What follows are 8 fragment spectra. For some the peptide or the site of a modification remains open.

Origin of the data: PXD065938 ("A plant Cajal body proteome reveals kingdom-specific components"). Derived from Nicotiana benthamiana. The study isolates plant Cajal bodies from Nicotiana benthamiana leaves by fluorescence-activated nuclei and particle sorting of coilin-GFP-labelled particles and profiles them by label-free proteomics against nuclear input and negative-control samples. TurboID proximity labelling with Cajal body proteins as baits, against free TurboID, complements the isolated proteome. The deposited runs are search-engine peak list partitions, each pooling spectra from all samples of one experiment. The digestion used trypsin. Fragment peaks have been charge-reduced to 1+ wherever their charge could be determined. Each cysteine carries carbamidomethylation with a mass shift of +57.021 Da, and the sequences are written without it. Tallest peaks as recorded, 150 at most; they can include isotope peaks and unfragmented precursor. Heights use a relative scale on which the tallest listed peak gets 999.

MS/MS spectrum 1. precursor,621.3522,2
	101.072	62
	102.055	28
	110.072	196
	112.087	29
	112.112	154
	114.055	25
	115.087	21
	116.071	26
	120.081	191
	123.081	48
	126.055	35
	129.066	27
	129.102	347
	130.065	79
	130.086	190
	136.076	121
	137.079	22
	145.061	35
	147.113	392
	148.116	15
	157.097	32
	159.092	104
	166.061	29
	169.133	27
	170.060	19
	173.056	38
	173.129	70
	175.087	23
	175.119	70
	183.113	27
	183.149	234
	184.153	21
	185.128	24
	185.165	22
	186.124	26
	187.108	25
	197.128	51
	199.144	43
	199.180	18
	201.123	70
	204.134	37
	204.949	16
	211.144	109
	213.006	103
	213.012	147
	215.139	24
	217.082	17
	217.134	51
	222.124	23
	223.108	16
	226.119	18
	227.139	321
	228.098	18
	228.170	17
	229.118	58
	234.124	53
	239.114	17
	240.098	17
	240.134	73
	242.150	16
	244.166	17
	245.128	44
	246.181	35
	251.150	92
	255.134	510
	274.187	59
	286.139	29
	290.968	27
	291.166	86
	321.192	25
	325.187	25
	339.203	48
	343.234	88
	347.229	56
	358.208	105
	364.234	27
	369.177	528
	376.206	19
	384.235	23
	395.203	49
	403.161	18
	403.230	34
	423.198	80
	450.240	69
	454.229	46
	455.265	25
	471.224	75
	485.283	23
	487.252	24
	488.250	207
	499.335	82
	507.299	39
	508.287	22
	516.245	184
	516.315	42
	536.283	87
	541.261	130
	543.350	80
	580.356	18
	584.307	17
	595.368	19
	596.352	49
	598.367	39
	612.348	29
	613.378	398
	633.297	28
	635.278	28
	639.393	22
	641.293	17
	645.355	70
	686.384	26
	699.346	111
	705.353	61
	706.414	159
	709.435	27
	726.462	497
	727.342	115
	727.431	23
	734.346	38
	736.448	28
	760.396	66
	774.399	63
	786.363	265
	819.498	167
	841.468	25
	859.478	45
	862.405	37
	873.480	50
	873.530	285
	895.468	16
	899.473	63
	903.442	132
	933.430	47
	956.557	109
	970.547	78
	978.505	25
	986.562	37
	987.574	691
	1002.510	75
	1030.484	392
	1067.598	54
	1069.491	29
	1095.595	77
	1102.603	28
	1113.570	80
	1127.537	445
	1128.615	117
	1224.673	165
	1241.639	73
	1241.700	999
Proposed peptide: (+26)-LDNFINRPVK, strong, 90%
Theoretical neutral mass: 1240.6928 Da; Error: -2.4 ppm; Share of listed intensity explained: 48%; Backbone bonds with an ion: 9 of 9; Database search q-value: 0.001
Matched peaks:
112.087: imm R-NH3
112.112: a1
120.081: imm F
129.102: y1-H2O
130.086: y1-NH3
147.113: y1
148.116: y1 M+1
227.139: a2
228.170: y2-H2O
246.181: y2
255.134: b2
343.234: y3
369.177: b3
384.235: internal-INR
450.240: b7++
488.250: a4
499.335: y4
516.245: b4
596.352: y5-NH3
612.348: precursor-H2O++
613.378: y5
709.435: y6-NH3
726.462: y6
873.530: y7
899.473: b7
970.547: y8-NH3
987.574: y8
1067.598: a9
1095.595: b9
1102.603: y9
1241.700: precursor

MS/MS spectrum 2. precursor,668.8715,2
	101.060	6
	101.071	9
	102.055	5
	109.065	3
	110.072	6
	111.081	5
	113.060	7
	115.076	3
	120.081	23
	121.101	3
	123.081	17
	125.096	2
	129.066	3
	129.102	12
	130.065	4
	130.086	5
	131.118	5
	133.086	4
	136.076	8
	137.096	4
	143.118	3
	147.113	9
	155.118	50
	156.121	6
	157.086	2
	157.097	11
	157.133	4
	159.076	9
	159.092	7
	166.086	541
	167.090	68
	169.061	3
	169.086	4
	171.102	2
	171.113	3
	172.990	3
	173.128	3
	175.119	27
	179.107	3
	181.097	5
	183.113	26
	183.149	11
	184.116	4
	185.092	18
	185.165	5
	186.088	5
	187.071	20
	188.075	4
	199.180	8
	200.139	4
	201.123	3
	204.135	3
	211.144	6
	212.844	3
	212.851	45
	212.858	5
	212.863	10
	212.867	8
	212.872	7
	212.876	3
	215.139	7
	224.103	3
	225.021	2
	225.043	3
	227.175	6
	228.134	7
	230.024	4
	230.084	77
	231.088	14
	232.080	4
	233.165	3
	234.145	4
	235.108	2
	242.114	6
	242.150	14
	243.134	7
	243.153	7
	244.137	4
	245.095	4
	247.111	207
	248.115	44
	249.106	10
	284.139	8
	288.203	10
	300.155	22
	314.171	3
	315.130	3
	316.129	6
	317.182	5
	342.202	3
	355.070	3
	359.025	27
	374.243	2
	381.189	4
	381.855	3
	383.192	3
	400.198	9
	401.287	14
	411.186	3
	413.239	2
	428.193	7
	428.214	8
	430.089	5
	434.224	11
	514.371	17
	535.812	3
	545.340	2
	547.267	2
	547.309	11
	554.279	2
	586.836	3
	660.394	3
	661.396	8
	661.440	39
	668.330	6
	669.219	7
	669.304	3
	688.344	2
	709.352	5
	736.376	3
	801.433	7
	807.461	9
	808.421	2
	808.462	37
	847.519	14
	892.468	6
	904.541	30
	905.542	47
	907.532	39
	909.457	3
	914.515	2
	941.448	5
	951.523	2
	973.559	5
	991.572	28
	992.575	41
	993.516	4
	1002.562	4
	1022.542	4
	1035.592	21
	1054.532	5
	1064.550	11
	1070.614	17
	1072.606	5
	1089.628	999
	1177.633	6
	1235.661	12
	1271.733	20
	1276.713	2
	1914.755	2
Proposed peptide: VM(ox)PSGWFLLLR isolated at M+2, very strong, 99%
Theoretical neutral mass: 1333.7217 Da; Share of listed intensity explained: 19%; Backbone bonds with an ion: 10 of 10
Matched peaks:
120.081: imm F
159.092: imm W
175.119: y1
183.113: b2-CH4SO
184.116: b2-CH4SO M+1
247.111: b2
248.115: b2 M+1
288.203: y2
401.287: y3
514.371: y4
535.812: y9-H2O++
661.440: y5
847.519: y6
904.541: y7
905.542: y7 M+1
973.559: y8-H2O
991.572: y8
992.575: y8 M+1
1070.614: y9-H2O
1235.661: y10

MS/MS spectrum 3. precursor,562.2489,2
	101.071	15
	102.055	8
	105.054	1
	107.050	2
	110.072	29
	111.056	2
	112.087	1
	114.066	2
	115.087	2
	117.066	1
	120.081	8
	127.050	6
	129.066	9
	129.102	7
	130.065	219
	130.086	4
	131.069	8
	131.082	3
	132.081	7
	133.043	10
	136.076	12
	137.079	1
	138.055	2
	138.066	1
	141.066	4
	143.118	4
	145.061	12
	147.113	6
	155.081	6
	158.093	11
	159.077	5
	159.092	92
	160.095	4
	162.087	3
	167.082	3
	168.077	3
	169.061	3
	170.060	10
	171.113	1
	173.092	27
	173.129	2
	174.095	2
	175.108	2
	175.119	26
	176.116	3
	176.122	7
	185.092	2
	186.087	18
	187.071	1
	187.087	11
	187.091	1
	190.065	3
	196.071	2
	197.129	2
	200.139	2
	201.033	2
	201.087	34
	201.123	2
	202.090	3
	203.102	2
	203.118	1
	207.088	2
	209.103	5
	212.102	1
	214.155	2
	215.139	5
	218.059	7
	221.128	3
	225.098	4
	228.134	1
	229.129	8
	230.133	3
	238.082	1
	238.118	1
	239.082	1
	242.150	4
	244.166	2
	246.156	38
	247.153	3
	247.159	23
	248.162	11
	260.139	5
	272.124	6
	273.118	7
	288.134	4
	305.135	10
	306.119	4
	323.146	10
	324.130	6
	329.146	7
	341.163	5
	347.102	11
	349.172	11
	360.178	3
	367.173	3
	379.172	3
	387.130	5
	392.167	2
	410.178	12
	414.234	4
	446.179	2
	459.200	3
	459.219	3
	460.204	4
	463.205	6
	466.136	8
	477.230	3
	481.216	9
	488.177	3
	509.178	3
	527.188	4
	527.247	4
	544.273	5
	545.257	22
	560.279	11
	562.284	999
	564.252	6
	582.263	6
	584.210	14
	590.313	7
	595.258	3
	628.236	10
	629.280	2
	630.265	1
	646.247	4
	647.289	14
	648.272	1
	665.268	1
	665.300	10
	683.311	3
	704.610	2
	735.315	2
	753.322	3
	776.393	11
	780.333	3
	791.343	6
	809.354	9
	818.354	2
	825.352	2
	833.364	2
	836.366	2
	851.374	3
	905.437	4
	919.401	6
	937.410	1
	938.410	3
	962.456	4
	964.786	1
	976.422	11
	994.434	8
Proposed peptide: CGEWLQSDK isolated at M+1, strong, 95%
Theoretical neutral mass: 1121.4812 Da; Share of listed intensity explained: 10%; Backbone bonds with an ion: 7 of 8; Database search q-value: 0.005
Matched peaks:
101.071: imm Q
102.055: imm E
129.102: y1-H2O
130.086: y1-NH3
133.043: a1
147.113: y1
159.092: imm W
160.095: imm W M+1
190.065: a2
218.059: b2
347.102: b3
349.172: y3
459.219: y4-H2O
460.204: y4-NH3
477.230: y4
590.313: y5
776.393: y6
905.437: y7
962.456: y8

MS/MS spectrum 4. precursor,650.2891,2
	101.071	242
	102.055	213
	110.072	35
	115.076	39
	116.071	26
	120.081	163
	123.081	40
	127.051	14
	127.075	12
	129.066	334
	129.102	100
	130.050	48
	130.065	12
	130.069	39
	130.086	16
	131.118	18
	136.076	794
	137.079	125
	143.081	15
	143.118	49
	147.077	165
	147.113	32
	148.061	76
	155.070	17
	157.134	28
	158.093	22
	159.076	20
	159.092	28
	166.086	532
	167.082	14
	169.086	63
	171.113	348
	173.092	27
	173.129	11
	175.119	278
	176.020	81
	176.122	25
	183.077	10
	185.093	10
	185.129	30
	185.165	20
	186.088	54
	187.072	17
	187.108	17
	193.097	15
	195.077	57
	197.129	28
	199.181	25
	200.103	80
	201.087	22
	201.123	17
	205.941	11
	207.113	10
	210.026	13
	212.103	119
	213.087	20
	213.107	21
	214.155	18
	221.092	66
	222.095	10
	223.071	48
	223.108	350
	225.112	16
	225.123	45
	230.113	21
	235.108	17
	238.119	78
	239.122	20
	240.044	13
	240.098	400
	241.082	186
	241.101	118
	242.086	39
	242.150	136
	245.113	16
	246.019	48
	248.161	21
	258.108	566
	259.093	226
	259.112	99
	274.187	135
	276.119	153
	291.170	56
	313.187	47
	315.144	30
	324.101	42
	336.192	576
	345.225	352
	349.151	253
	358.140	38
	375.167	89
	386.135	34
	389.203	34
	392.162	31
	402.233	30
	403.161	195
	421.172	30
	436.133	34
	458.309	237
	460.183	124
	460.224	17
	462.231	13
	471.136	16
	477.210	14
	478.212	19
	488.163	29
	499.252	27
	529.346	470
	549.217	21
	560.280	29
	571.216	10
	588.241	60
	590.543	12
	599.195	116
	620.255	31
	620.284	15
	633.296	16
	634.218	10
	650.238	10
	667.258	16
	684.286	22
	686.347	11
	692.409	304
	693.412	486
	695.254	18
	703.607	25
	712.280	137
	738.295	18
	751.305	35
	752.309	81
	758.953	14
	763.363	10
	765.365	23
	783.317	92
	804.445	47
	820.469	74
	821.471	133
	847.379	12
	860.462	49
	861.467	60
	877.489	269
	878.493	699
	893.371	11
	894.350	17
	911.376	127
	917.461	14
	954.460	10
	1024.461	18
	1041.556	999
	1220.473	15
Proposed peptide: YCM(ox)QLAQIQE, very strong, 99%
Theoretical neutral mass: 1298.5635 Da; Error: +0.1 ppm; Share of listed intensity explained: 22%; Backbone bonds with an ion: 8 of 9; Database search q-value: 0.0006; Cleavage: one end was not made by the enzyme
Matched peaks:
101.071: imm Q
102.055: imm E
130.050: y1-H2O
136.076: imm Y
137.079: imm Y M+1
148.061: y1
258.108: y2-H2O
259.093: y2-NH3
259.112: y2-H2O M+1
276.119: y2
324.101: b2
389.203: y3
471.136: b3
499.252: y4-H2O
599.195: b4
684.286: a5
695.254: b5-NH3
712.280: b5
783.317: b6
847.379: b7-CH4SO
893.371: b7-H2O
894.350: b7-NH3
911.376: b7
1024.461: b8

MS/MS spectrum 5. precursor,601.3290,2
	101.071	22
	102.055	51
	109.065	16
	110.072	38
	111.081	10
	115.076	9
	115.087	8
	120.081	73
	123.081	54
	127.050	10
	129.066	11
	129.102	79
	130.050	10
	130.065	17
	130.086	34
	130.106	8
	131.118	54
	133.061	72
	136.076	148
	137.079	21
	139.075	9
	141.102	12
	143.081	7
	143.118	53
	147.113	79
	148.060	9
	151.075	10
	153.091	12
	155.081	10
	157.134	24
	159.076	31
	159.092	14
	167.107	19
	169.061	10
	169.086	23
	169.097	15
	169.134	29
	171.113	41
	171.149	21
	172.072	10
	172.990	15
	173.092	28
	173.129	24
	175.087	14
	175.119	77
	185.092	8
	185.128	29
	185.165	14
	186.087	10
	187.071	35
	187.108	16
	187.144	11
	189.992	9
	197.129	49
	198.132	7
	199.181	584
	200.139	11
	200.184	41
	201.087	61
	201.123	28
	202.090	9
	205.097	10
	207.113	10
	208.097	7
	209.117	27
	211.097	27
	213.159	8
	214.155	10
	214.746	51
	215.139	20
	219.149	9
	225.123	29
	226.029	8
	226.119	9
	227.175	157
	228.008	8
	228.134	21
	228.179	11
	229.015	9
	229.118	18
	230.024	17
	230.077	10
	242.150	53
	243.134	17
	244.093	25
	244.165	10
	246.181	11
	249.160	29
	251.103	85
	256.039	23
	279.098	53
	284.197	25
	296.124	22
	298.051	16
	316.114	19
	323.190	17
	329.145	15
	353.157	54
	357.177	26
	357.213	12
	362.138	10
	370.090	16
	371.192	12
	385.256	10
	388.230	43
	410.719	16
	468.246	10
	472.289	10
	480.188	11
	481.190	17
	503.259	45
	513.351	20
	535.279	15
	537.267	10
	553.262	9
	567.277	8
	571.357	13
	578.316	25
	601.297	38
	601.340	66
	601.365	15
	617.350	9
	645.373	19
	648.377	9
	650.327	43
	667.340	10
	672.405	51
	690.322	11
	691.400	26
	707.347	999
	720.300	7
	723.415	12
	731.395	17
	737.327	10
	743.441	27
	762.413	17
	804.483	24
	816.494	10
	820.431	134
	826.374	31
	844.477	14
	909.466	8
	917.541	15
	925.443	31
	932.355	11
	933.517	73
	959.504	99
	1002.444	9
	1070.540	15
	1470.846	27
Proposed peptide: LQDLNLEEVK isolated at M+1, moderate, 75%; alternatively another sequence or form, very weak, 25%
Matched peaks:
101.071: imm Q
102.055: imm E
129.102: y1-H2O
130.086: y1-NH3
147.113: y1
214.155: a2
225.123: b2-NH3
242.150: b2
246.181: y2
357.177: b3
357.213: y3-H2O
535.279: y9-H2O++
567.277: b5-NH3
617.350: y5
731.395: y6
844.477: y7
959.504: y8
1070.540: y9-NH3

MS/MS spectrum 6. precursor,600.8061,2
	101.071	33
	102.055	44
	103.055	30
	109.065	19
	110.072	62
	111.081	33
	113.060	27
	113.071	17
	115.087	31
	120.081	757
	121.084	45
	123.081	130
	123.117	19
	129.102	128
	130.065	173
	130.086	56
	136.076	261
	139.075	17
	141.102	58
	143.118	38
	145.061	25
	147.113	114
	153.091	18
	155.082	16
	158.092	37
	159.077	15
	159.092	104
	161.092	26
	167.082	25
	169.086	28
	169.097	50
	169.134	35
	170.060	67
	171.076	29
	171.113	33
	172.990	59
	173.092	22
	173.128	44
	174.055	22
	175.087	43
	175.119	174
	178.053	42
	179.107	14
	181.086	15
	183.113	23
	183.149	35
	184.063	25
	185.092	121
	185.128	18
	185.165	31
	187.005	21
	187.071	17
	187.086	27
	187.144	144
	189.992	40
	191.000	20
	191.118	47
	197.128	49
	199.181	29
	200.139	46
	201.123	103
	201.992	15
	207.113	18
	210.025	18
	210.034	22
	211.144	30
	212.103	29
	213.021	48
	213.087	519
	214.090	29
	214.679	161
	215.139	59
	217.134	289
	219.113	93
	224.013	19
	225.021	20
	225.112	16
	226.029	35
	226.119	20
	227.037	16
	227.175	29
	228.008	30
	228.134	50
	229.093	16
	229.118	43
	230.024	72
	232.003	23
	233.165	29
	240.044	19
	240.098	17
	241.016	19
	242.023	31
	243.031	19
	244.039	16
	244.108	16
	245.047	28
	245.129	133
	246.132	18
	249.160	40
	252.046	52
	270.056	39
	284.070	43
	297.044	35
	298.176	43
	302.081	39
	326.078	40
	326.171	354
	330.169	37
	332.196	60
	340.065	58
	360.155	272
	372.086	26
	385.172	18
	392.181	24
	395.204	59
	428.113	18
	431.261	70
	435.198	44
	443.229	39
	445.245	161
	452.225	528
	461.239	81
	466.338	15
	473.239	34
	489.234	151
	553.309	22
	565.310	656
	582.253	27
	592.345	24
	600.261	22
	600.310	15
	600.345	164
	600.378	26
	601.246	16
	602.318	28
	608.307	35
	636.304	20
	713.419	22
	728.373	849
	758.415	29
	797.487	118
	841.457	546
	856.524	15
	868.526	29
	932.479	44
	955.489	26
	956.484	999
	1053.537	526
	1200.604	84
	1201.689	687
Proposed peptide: FPDLYIGGYR, very strong, 99%
Theoretical neutral mass: 1199.5975 Da; Error: +0.1 ppm; Share of listed intensity explained: 60%; Backbone bonds with an ion: 8 of 9; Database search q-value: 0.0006; Cleavage: one end was not made by the enzyme
Matched peaks:
120.081: imm F
121.084: imm F M+1
136.076: imm Y
143.118: internal-IG-CO
158.092: y1-NH3
171.113: internal-IG
175.119: y1
185.092: internal-PD-CO
201.123: internal-DL-CO
213.087: internal-PD
214.090: internal-PD M+1
217.134: a2
228.134: internal-IGG
229.118: internal-DL
245.129: b2
246.132: b2 M+1
326.171: internal-PDL
360.155: b3
392.181: internal-DLY
395.204: y3
435.198: y4-NH3
445.245: a4
452.225: y4
473.239: b4
489.234: internal-PDLY
565.310: y5
602.318: internal-PDLYI
608.307: a5
636.304: b5
728.373: y6
841.457: y7
956.484: y8
1053.537: y9
1200.604: precursor

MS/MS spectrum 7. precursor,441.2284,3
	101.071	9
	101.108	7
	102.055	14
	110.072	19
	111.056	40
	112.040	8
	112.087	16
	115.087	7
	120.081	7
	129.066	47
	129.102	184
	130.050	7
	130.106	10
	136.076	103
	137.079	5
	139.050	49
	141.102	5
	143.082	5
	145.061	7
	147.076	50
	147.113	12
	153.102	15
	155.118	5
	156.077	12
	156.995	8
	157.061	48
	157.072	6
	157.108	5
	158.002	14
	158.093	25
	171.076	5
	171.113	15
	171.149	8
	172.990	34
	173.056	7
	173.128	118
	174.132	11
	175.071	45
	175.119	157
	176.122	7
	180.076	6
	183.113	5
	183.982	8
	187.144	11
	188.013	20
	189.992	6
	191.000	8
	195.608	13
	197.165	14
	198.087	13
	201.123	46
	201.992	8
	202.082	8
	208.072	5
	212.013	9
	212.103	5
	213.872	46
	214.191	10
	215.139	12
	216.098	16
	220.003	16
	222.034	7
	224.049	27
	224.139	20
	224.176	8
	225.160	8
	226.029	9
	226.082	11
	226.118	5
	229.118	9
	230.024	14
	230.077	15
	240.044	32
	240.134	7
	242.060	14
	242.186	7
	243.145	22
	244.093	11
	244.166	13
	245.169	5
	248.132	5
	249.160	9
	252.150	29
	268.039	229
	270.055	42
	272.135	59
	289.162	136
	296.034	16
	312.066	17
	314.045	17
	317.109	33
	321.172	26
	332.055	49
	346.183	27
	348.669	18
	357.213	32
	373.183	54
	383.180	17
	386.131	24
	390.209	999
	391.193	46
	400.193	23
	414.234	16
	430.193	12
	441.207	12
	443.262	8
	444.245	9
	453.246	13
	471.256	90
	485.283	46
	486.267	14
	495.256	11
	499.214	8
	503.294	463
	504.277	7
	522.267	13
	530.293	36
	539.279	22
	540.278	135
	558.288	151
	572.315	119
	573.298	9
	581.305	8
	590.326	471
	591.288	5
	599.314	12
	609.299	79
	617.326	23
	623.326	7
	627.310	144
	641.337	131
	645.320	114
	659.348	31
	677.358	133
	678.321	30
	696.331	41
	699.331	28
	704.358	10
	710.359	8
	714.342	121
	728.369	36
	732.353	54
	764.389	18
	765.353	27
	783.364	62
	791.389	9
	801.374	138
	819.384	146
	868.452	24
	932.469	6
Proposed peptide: KLDGGSSSSLTNR, moderate, 75%; alternatively another sequence or form, very weak, 25%
Matched peaks:
101.108: a1
112.087: imm R-NH3
145.061: internal-GS
147.076: internal-SS-CO
157.061: internal-SS-H2O
157.108: y1-H2O
158.093: y1-NH3
173.056: internal-DG
173.128: internal-SL-CO
174.132: internal-SL-CO M+1
175.071: internal-SS
175.119: y1
176.122: y1 M+1
183.113: internal-SL-H2O
187.144: internal-LT-CO
195.608: y3++
198.087: internal-TN-H2O
201.123: internal-SL
202.082: internal-GGS
214.191: a2
215.139: internal-LT
216.098: internal-TN
224.176: b2-H2O
225.160: b2-NH3
229.118: internal-LD
230.077: internal-DGG
242.186: b2
243.145: y4-H2O++
252.150: y4++
272.135: y2-NH3
289.162: y2
317.109: internal-DGGS
357.213: b3
373.183: y3-NH3
390.209: y3
414.234: b4
443.262: a5
453.246: b5-H2O
471.256: b5
485.283: y4-H2O
486.267: y4-NH3
503.294: y4
530.293: a6
540.278: b6-H2O
558.288: b6
572.315: y5-H2O
573.298: y5-NH3
590.326: y5
617.326: a7
627.310: b7-H2O
645.320: b7
659.348: y6-H2O
677.358: y6
704.358: a8
714.342: b8-H2O
732.353: b8
764.389: y7
791.389: a9
801.374: b9-H2O
819.384: b9
932.469: b10

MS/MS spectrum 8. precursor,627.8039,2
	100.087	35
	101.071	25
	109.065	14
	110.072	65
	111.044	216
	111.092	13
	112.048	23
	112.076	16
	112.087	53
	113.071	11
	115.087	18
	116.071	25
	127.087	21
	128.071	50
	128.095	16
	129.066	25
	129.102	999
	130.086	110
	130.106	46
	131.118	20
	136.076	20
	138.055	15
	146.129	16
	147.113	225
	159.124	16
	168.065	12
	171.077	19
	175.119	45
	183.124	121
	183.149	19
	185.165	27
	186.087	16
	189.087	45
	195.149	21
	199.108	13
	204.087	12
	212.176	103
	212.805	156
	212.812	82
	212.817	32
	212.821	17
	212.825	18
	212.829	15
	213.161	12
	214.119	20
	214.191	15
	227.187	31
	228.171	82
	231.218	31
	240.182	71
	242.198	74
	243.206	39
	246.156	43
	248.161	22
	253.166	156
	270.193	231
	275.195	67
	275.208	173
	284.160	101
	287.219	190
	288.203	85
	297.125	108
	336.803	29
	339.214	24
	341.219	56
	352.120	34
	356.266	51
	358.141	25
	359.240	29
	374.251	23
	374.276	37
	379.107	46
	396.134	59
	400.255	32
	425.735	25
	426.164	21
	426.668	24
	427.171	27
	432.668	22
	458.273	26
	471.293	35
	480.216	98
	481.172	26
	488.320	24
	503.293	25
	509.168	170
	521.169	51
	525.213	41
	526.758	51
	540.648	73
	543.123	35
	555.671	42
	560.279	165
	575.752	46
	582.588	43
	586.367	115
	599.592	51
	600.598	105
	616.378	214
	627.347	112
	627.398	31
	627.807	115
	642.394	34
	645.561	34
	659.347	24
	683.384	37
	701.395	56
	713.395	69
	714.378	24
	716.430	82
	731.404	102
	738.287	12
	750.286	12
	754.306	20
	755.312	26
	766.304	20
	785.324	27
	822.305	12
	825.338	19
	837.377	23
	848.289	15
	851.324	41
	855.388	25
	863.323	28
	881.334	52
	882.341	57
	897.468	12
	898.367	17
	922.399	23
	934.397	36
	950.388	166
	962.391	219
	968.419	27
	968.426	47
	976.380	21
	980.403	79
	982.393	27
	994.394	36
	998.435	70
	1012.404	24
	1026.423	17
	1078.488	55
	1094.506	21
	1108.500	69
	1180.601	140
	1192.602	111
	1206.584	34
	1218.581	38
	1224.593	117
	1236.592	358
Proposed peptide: LRSEIDNVKK and an iron(III) ion in place of three protons (+52.911 Da), position not fixed by the fragments, strong, 90%
Matched peaks:
112.087: imm R-NH3
129.102: y1-H2O
130.086: y1-NH3
130.106: y1-H2O M+1
147.113: y1
242.198: a2
253.166: b2-NH3
270.193: b2
275.208: y2
339.214: b3-H2O
356.266: y3-H2O
374.276: y3
471.293: y4-NH3
488.320: y4
521.169: b4-H2O
627.807: precursor++
716.430: y6
863.323: b7-H2O
881.334: b7
882.341: b7 M+1
962.391: b8-H2O
980.403: b8
1108.500: b9